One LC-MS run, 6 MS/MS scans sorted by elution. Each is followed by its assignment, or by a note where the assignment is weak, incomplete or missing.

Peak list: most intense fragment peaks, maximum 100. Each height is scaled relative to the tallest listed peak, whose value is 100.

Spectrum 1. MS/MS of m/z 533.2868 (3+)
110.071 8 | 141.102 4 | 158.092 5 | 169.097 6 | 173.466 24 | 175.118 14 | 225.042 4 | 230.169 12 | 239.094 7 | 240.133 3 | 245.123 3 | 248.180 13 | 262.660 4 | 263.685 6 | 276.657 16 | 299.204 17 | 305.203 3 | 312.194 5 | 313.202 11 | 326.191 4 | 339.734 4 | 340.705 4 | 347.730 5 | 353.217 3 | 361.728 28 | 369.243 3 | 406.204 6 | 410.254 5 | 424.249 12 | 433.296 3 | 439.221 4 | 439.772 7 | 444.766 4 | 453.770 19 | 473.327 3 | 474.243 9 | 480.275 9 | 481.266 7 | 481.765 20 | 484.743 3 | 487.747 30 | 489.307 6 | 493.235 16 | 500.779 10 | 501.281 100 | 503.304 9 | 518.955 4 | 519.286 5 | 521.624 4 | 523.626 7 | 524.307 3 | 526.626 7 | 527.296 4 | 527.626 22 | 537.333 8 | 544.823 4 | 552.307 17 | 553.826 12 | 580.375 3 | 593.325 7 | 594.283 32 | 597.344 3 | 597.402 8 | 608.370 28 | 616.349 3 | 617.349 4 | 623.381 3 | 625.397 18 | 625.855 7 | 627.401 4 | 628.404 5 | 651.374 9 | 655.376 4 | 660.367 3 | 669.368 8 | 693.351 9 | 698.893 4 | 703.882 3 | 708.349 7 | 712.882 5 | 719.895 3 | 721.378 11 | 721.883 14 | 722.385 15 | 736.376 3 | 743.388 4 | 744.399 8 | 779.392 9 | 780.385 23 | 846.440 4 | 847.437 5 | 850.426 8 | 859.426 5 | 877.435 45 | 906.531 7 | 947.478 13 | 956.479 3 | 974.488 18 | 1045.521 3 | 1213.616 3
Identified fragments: 110.071: imm. H | 230.169: cleaved tag | 276.657: b3²⁺ | 326.191: b4²⁺ | 424.249: b2 | 474.243: y6²⁺ | 524.307: a3 | 552.307: b3 | 623.381: a4 | 651.374: b4 | 708.349: y3 | 779.392: y4 | 850.426: y5 | 947.478: y6 | 1045.521: b8-NH3
Call: [+229.1629]-GHQVPAAD[+57.0215]C[+57.0215]K[+229.1629] (confidence 40%)

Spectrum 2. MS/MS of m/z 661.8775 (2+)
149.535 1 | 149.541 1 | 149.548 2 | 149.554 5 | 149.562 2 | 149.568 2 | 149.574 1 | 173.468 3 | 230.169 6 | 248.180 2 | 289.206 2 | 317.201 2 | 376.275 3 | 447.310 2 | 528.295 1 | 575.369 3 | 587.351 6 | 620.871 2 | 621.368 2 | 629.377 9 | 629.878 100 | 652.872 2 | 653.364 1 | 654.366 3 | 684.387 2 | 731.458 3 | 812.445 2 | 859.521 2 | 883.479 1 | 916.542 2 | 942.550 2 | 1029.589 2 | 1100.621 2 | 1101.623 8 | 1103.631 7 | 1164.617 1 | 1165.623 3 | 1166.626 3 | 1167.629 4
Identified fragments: 230.169: cleaved tag | 289.206: a1 | 317.201: b1 | 376.275: y1 | 447.310: y2 | 528.295: b3-CH4SO | 575.369: y3 | 629.878: prec-CH4SO²⁺ | 652.872: prec-H2O²⁺ | 653.364: prec-NH3²⁺ | 684.387: b5-CH4SO | 731.458: y5 | 812.445: b6-CH4SO | 859.521: y6 | 883.479: b7-CH4SO | 942.550: y7-CH4SO
Call: [+229.1629]-SM[+15.9949]QGVQAK[+229.1629] (confidence 90%)
Monoisotopic mass: 1321.7430 Da
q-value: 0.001

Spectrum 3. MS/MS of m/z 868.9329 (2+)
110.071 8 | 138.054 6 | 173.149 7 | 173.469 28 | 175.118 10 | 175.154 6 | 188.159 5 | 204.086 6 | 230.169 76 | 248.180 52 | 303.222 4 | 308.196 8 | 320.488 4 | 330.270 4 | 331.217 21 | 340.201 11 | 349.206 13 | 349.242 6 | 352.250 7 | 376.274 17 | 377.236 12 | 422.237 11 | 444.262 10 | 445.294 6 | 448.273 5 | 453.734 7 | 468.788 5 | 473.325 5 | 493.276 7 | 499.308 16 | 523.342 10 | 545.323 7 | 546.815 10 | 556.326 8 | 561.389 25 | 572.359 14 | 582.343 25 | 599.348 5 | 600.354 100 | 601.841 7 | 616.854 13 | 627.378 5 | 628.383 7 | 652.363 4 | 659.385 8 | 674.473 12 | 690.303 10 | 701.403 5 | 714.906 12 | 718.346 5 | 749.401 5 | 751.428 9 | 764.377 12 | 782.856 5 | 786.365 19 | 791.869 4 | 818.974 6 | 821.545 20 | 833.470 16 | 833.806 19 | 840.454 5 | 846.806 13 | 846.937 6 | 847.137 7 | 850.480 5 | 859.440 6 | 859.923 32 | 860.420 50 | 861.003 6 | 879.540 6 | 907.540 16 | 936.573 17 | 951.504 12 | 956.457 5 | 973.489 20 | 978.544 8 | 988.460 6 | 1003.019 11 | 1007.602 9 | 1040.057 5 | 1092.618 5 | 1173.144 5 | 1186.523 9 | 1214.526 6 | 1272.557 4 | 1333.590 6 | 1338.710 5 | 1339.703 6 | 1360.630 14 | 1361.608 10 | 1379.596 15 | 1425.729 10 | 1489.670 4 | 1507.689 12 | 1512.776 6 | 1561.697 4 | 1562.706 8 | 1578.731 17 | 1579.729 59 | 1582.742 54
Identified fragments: 230.169: cleaved tag | 349.242: a1 | 376.274: y1 | 377.236: b1 | 448.273: b2 | 523.342: y2 | 764.377: b5 | 859.440: y5 | 859.923: prec-H2O²⁺ | 860.420: prec-NH3²⁺ | 956.457: y6-NH3 | 973.489: y6 | 1186.523: a9 | 1214.526: b9 | 1272.557: y9-NH3 | 1333.590: a10 | 1360.630: y10 | 1361.608: b10
Call: [+229.1629]-FANSDNANEFK[+229.1629] with a sodium ion in place of a proton (+21.982 Da); the site is not settled (confidence 65%)

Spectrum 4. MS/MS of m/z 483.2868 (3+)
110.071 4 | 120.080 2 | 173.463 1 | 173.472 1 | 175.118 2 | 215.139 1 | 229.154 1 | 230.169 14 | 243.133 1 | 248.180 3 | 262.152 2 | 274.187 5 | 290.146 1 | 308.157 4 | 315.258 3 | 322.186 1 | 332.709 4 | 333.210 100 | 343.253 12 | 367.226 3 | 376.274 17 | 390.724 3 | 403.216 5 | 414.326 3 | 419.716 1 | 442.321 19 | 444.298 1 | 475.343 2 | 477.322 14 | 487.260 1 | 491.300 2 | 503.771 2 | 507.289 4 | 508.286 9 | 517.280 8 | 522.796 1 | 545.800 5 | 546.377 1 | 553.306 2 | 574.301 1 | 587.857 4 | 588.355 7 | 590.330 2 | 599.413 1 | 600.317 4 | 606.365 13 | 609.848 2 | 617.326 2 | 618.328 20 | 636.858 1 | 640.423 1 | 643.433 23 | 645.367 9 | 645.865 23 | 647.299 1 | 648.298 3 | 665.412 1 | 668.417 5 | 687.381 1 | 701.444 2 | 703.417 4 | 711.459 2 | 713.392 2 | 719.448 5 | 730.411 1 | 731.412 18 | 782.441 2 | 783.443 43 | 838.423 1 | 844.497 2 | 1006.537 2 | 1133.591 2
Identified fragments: none
Call: no reliable match

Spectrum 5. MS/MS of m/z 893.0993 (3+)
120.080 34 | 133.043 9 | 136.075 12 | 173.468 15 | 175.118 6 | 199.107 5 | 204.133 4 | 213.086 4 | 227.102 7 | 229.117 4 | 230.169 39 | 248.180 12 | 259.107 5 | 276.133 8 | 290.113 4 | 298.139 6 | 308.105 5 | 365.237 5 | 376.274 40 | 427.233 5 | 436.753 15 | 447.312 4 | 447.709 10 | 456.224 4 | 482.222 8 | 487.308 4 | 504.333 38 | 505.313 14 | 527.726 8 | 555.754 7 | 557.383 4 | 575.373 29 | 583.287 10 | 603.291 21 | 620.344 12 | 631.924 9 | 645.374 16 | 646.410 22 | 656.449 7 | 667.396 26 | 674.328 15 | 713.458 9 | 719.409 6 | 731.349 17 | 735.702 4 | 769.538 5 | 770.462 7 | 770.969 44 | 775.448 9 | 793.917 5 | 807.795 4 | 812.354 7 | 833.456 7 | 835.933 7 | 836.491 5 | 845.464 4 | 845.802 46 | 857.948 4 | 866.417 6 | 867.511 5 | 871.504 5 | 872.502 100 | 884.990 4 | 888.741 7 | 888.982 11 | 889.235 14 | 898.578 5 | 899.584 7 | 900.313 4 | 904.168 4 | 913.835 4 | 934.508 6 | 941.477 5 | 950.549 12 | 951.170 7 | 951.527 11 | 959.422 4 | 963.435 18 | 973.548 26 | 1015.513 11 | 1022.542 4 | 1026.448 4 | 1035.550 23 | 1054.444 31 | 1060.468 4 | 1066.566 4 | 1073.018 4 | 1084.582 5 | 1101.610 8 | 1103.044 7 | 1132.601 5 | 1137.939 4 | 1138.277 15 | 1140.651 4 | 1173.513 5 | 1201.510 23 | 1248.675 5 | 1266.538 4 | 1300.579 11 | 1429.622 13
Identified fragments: 120.080: imm. F | 133.043: imm. C(cam) | 136.075: imm. Y | 199.107: TP internal | 227.102: PE internal | 229.117: VE internal | 230.169: cleaved tag | 276.133: FQ internal | 298.139: PEA internal | 308.105: C[+57.0215]F internal | 376.274: y1 | 436.753: y6²⁺ | 487.308: y2-NH3 | 504.333: y2 | 575.373: y3 | 603.291: b4 | 646.410: y4 | 674.328: b5 | 731.349: b6 | 775.448: y5 | 872.502: y6 | 973.548: y7 | 1026.448: a8 | 1054.444: b8 | 1084.582: y8-NH3 | 1101.610: y8 | 1173.513: a9 | 1201.510: b9 | 1248.675: y9 | 1300.579: b10 | 1429.622: b11
Call: [+229.1629]-N[+0.9840]SGNAGYC[+57.0215]FVEFQTPEAAQK[+229.1629] (confidence 65%) or [+229.1629]-NSGN[+0.9840]AGYC[+57.0215]FVEFQTPEAAQK[+229.1629] (confidence 35%)
These differ only in where the modification sits.

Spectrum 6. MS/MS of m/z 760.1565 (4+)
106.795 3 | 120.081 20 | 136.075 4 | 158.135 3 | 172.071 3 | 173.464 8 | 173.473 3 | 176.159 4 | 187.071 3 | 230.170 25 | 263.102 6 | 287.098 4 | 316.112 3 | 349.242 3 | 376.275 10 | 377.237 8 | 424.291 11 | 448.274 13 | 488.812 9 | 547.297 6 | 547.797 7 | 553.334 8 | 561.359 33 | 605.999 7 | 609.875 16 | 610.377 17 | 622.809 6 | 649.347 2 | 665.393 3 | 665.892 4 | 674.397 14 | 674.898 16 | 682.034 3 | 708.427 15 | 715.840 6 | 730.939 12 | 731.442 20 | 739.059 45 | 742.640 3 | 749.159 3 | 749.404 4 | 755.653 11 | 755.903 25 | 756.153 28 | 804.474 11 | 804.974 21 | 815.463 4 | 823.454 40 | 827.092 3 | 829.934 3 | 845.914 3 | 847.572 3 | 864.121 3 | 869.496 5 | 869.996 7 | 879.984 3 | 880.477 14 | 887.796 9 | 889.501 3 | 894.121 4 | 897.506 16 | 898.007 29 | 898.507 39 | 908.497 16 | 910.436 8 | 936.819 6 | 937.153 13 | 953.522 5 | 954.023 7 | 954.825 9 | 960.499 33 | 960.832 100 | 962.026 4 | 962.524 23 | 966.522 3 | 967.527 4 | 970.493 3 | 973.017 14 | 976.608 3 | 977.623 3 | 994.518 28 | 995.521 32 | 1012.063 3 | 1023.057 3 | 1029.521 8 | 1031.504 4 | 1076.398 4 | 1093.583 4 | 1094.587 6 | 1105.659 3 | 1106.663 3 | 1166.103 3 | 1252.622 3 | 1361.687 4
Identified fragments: none
Call: unassigned

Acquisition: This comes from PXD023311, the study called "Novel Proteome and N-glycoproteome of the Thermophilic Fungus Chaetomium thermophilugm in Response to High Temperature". Source organism: Thermochaetoides thermophila. Conditions of this sample: strain: CGMCC 3.17990; material: mycelium; medium: CCM medium; time: 3 days growth; temperature: 30, 50 and 55 °C mixed in one TMT set; fraction: 14. The protease used was trypsin. Mass spectrometer Q Exactive Plus, fragmentation HCD.